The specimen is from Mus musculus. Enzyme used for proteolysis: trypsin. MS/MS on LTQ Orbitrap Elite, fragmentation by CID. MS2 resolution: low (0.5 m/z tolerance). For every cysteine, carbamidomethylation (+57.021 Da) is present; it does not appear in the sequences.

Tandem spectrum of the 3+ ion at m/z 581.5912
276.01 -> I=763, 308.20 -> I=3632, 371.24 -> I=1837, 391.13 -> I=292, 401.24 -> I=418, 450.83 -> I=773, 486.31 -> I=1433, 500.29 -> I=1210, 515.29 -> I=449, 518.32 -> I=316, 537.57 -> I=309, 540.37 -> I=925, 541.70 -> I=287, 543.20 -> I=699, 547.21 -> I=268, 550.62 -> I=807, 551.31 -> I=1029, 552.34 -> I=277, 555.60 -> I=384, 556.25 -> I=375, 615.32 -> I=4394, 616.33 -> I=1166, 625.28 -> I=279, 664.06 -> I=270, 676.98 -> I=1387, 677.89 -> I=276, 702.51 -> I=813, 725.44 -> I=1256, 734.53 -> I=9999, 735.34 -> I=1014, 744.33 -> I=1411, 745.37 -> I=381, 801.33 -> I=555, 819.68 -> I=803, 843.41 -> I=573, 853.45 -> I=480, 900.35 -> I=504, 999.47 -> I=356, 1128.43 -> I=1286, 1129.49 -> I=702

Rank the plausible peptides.
DCDCLHVVEPM(ox)PVR 99%

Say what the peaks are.
y3 +PVR (371.24); y4 +M(ox) (518.32); y5 +P (615.32); y5(2+) (308.20); y6 +E (744.33); y7 +V (843.41); y9(2+) +HV (540.37); y11(2+) +CL (676.98); y12(2+) +D (734.53); b2 +DC (276.01); b3 +D (391.13); b4 +C (551.31); b5 +L (664.06); b6 +H (801.33); b6(2+) (401.24); b7 +V (900.35); b7(2+) (450.83); b8 +V (999.47); b9 +E (1128.43); y12-18(2+) (725.44); b8(2+) or y4-18 (500.29); b4 13C (552.34); y5 13C (616.33); y6 13C (745.37); b9 13C (1129.49)

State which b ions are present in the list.
b2, b3, b4, b5, b6, b7, b8 and b9.

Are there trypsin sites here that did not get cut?
Missed sites: 0.

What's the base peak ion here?
The m/z 734.53 peak is y12(2+), meaning the last 12 residues (DCLHVVEPMPVR), charge 2+.

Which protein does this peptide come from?
Transmembrane protein 9B (Tmem9b, Q9JJR8), residues 66 to 79.